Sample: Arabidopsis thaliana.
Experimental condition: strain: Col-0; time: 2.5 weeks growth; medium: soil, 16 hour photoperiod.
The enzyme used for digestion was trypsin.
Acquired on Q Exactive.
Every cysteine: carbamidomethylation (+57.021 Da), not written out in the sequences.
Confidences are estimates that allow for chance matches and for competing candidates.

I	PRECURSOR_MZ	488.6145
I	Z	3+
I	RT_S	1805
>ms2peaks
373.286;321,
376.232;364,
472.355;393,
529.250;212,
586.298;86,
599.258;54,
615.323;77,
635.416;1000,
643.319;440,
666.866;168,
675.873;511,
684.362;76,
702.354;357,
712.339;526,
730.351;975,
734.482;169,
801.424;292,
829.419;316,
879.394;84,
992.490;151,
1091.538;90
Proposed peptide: ISRGDGGSVYVLIK, near certain
Elemental formula: C65H110N18O20
Monoisotopic mass: 1462.8144 Da
Intensity explained: 88%
Bonds covered: 7 of 13
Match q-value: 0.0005
Neutral mass: 1462.822 Da
Labelled peaks:
373.286: y3
472.355: y4
635.416: y5
734.482: y6
675.873: y13++
586.298: b6
643.319: b7
730.351: b8
829.419: b9
992.490: b10
1091.538: b11
666.866: y13-H2O++
712.339: b8-H2O
615.323: a7
702.354: a8
801.424: a9